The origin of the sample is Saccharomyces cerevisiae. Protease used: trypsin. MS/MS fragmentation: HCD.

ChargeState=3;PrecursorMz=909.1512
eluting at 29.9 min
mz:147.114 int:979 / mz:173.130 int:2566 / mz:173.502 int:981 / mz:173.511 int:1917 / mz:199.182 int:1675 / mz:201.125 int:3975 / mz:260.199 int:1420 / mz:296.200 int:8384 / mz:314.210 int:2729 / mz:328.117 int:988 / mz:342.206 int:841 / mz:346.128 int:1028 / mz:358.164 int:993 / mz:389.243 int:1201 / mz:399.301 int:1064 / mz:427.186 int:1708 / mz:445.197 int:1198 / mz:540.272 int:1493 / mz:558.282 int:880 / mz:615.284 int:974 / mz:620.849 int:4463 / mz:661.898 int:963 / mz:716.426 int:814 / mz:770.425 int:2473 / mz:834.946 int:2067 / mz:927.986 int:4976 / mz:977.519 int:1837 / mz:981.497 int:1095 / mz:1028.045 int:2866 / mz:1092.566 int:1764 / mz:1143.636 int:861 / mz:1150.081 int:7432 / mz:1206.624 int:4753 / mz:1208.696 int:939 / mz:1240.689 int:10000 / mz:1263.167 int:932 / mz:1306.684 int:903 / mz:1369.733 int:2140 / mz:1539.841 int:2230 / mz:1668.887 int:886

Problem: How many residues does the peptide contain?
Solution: The peptide has 24 residues.

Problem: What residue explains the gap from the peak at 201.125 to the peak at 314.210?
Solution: The gap equals 113.085 and corresponds to leucine or isoleucine (L/I), which has a residue mass of 113.084.

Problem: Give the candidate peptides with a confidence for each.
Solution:
#1 LSIIDETVWEGIEPPSKDVLDELK 0.99

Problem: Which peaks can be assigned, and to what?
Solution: y1 (147.11), a2 (173.13), b2 (201.13), y2 (260.20), b3-H2O (296.20), b3 (314.21), int DET-H2O (328.12), int IID (342.21), int DET (346.13), int IDE (358.16), y3 (389.24), int DETV (445.20), y11^2+ (620.85), y6 (716.43), y14^2+ (770.43), y15^2+ (834.95), y16^2+ (927.99), y17^2+ (977.52), y18^2+ (1028.05), y19^2+ (1092.57), y10 (1143.64), y20^2+ (1150.08), y21^2+ (1206.62), y11 (1240.69), y22^2+ (1263.17), y23^2+ (1306.68), y12 (1369.73), y14 (1539.84), y15 (1668.89)

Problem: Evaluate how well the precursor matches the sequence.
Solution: The computed m/z is 909.1443; the error is therefore +7.6 ppm.

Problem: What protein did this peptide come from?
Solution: Eukaryotic translation initiation factor 2 subunit alpha (SUI2, P20459), residues 147 to 170.